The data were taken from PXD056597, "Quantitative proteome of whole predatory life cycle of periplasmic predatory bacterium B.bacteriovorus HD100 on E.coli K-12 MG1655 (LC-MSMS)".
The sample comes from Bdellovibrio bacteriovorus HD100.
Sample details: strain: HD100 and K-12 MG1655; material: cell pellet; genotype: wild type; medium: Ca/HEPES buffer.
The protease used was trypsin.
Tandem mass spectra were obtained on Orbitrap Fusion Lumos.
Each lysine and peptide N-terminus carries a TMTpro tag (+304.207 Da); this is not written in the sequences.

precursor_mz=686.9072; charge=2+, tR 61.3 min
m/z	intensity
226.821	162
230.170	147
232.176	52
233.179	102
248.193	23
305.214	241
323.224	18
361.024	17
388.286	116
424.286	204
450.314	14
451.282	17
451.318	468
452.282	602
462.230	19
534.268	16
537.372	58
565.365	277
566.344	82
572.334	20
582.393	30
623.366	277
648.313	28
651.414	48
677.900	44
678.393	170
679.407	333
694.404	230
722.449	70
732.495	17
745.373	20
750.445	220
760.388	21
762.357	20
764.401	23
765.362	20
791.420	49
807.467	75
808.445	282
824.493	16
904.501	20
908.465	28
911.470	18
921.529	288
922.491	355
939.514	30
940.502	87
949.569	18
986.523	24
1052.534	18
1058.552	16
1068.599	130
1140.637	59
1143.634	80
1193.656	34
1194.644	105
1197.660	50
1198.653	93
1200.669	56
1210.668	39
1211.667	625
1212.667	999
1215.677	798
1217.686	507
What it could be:
  FLNAGDK 99%
Elemental formula: C50[13C]14H103N11[15N]4O17
Monoisotopic mass: 1371.8007 Da
Explained intensity: 48%
Bonds covered: 6 of 6
Species: Bdellovibrio bacteriovorus
Observed mass: 1371.800 Da
Order not shown by the fragments: none
Peak annotations: b1 (452.282) | y1 (451.318) | b6 (922.491) | b3 (679.407) | y6 (921.529) | y5 (808.445) | b2 (565.365) | y3 (623.366) | intact tag (305.214) | y4 (694.404) | b4 (750.445) | a1 (424.286) | prec-NH3(2+) (678.393) | y2 (566.344) | b5 (807.467) | a4 (722.449) | a2 (537.372) | y5-NH3 (791.420) | a3 (651.414) | prec-H2O(2+) (677.900)